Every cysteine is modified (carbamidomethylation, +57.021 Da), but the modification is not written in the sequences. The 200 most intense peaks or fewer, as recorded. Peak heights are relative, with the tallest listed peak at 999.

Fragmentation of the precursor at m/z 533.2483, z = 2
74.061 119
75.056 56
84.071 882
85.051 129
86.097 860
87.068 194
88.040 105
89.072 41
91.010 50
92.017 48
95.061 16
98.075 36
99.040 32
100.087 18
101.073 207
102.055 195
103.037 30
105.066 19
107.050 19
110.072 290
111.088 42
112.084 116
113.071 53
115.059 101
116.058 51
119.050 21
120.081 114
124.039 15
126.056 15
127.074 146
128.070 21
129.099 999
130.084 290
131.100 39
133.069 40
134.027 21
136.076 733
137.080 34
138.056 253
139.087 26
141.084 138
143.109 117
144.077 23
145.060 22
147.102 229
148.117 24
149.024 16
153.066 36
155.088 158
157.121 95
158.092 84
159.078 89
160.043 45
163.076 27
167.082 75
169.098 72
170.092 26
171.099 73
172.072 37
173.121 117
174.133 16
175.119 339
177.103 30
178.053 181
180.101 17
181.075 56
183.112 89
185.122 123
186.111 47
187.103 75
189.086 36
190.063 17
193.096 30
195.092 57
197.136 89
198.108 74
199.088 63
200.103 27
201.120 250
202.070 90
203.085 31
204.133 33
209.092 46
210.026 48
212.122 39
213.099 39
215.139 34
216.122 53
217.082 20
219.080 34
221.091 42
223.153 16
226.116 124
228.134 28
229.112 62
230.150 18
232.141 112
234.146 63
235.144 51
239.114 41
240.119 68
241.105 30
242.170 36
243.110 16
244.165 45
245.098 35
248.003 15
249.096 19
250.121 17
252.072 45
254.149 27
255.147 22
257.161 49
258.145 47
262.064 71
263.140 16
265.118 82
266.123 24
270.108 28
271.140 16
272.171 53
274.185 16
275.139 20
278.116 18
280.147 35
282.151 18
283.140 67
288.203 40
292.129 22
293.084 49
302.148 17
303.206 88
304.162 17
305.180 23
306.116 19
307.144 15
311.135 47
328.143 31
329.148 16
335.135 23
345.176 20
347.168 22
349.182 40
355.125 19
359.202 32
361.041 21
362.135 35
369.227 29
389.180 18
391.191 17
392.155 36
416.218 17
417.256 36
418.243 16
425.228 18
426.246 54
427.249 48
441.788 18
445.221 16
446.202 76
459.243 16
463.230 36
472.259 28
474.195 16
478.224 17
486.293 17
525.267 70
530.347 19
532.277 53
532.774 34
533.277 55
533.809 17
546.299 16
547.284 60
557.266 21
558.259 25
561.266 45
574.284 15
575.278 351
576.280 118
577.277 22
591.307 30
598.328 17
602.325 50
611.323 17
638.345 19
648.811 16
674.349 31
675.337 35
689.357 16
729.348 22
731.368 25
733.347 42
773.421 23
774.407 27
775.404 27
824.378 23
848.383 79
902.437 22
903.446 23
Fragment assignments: 175.119 [y1] | 349.182 [y3] | 478.224 [y4] | 575.278 [y5] | 674.349 [y6] | 731.368 [y7] | 902.437 [y9] | 221.091 [b2] | 335.135 [b3] | 392.155 [b4] | 158.092 [y1-NH3] | 557.266 [y5-H2O] | 474.195 [b5-NH3] | 193.096 [a2] | 307.144 [a3] | 102.055 [imm. E] | 136.076 [imm. Y] | 137.080 [imm. Y+i] | 576.280 [y5+i] | 903.446 [y9+i]
ID: YGNGVPESSR
Reliability: 0.90
Competing matches: none
PTMs: none | Elemental formula: C44H68N14O17 | Monoisotopic mass: 1064.4887 Da | Error: -6.2 ppm | Intensity explained: 16% | Backbone bonds with an ion: 8 of 9 | From protein: Voltage-gated potassium channel subunit beta-1 (Kcnab1, P63143) | Precursor neutral mass: 1064.482 Da | Order not shown by the fragments: none

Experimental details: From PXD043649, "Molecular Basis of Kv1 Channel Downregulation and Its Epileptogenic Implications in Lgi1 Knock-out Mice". The biological material was derived from Mus musculus. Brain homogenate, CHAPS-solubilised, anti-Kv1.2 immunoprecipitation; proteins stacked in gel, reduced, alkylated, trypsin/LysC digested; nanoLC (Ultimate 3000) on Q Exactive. Recorded for this sample: extract: anti-Kv1.2 immunoprecipitate (CHAPS-solubilised). Protein cleavage by trypsin. Mass spectrometer used: Q Exactive.